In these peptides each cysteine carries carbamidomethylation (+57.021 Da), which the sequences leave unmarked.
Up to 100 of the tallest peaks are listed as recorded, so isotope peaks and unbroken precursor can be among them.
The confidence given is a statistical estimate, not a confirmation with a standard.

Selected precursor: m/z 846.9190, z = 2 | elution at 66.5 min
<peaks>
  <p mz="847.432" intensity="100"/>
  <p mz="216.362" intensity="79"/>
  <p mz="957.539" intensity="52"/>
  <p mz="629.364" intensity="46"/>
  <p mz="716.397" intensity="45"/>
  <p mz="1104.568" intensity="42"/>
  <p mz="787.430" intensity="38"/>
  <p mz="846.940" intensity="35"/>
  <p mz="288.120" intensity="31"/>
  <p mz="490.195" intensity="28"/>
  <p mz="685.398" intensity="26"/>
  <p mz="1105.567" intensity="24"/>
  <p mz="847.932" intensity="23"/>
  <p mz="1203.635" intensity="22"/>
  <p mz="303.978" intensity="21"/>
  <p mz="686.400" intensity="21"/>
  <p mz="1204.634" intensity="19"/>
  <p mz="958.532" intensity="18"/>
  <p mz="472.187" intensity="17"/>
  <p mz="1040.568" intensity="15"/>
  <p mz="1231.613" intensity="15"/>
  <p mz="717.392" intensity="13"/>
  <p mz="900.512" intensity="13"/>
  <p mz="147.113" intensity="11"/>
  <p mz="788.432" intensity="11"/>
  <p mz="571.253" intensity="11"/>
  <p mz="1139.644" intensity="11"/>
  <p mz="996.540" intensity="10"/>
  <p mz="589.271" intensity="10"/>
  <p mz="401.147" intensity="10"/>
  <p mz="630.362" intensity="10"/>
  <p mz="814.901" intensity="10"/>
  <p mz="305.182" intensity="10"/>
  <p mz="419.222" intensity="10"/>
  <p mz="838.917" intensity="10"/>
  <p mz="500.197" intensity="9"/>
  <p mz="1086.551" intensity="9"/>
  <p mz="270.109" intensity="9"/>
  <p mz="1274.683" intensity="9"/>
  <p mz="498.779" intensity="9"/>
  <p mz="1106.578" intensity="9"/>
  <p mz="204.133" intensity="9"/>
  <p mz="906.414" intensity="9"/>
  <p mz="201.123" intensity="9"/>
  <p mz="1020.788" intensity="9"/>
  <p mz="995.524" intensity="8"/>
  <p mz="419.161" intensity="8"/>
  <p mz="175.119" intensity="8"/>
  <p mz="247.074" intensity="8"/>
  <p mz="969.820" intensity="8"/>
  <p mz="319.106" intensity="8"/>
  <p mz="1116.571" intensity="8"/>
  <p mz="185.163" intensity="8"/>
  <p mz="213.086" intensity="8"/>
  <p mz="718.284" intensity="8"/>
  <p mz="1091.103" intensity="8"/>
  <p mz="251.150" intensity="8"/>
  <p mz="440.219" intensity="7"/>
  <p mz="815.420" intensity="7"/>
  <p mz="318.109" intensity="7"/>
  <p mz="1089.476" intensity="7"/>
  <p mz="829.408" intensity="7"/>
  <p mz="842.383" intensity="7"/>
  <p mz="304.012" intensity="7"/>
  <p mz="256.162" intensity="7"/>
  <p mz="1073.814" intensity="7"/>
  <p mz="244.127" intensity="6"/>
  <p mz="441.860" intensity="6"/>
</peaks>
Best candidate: TADMAVM[+15.9949]GLASPLNTGK (0.99)
PTMs: oxidation on M7
Elemental formula: C70H121N19O25S2
Calculated monoisotopic mass: 1691.8222 Da
Protein match: Collagen type XV alpha 1 chain (COL15A1, F1MUC5)
Neutral mass: 1691.823 Da
Residues whose order the peaks leave open: T1-D3, P12-L13
Identified fragments: 147.113: y(1), 204.133: y(2), 305.182: y(3), 419.222: y(4), 629.364: y(6), 716.397: y(7), 787.430: y(8), 900.512: y(9), 957.539: y(10), 1104.568: y(11), 1203.635: y(12), 1274.683: y(13), 288.120: b(3), 419.161: b(4), 490.195: b(5), 589.271: b(6), 906.414: b(9), 1086.551: y(11)-H2O, 1139.644: y(12)-CH4SO, 270.109: b(3)-H2O, 401.147: b(4)-H2O, 472.187: b(5)-H2O, 571.253: b(6)-H2O, 718.284: b(7)-H2O, 247.074: internal DM, 630.362: y(6) 13C, 788.432: y(8) 13C, 1105.567: y(11) 13C, 1106.578: y(11) 13C2, 1204.634: y(12) 13C

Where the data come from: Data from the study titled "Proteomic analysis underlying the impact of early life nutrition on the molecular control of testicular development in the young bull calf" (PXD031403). The sample originates from Bos taurus. Digestion: trypsin. The instrument was Q Exactive, and the fragmentation method was HCD.